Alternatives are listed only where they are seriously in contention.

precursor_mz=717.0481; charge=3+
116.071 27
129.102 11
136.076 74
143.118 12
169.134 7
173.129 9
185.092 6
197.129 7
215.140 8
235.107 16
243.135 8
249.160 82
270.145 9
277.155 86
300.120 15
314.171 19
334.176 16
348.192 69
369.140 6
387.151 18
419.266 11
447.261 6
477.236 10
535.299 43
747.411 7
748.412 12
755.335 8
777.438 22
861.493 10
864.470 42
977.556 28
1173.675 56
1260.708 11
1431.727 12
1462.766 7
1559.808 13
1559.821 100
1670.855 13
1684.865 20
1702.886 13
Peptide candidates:
* IYAVE(+14.02)PSDSPVLSGGKPGPHK	fairly confident
Chemical formula: C97H153N25O30; Calculated monoisotopic mass: 2148.1215 Da; Backbone bonds with an ion: 11 of 20; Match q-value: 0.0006; Protein: Cysteine synthase (cysK, P37887); Precursor neutral mass: 2148.122 Da
Matched peaks: 535.299 is y5 | 777.438 is y8 | 864.470 is y9 | 977.556 is y10 | 1173.675 is y12 | 1260.708 is y13 | 1462.766 is y15 | 1559.821 is y16 | 1702.886 is y17 | 277.155 is b2 | 348.192 is b3 | 447.261 is b4 | 129.102 is y1-H2O | 1684.865 is y17-H2O | 249.160 is a2 | 419.266 is a4 | 169.134 is int(PV-CO) | 185.092 is int(PS) | 197.129 is int(PV) | 215.140 is int(VE(+14.02)-CO) | 235.107 is int(YA) | 243.135 is int(VE(+14.02)) | 300.120 is int(PSD) | 314.171 is int(AVE(+14.02)) | 334.176 is int(YAV) | 387.151 is int(PSDS) | 477.236 is int(YAVE(+14.02)) | 136.076 is imm. Y

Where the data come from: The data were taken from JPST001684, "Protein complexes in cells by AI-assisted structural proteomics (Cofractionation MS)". Source species: Bacillus subtilis subsp. subtilis str. 168. Sample details: strain: 168. Proteins were subjected to digestion with trypsin. Run on Q Exactive.